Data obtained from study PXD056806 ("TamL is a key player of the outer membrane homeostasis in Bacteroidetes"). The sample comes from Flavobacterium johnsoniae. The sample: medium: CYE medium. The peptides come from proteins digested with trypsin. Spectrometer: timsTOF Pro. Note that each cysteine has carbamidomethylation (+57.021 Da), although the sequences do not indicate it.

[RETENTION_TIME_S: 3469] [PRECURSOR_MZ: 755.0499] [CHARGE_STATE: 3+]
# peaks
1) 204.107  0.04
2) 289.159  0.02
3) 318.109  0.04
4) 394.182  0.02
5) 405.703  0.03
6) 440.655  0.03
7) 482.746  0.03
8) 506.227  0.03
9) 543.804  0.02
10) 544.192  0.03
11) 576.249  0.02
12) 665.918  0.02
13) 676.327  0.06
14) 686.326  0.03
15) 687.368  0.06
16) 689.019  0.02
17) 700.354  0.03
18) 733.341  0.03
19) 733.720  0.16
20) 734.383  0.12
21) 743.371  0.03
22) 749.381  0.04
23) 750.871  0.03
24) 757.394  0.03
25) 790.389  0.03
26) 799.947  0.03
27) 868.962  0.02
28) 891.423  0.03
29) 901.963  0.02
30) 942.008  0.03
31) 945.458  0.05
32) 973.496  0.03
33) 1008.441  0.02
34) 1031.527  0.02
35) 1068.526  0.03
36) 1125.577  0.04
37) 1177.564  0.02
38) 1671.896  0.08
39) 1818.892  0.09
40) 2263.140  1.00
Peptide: TTNKM(+15.99)GELTANLHAYIDQVK
Probability: 0.90
Other contenders: none found
Modified residues: oxidation on M5; Molecular formula: C97H159N27O33S; Calculated mass: 2262.1314 Da; Matched intensity: 61%; Backbone bonds with an ion: 6 of 19; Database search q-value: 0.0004; Source protein: DUF3570 domain-containing protein (SAMN05444388_12510, A0A1M5W928); Taxon: Flavobacterium johnsoniae; Measured neutral mass: 2262.128 Da; Order taken from the database: T1-K4, G6-L8, T9-N11, H13-D17, Q18-K20
Assignments:
543.804: y_9++
733.720: prec-CH4SO+++
749.381: prec-NH3+++
891.423: b_8
945.458: b_17++
973.496: y_8
1177.564: b_11
1671.896: y_15
1818.892: y_16
2263.140: prec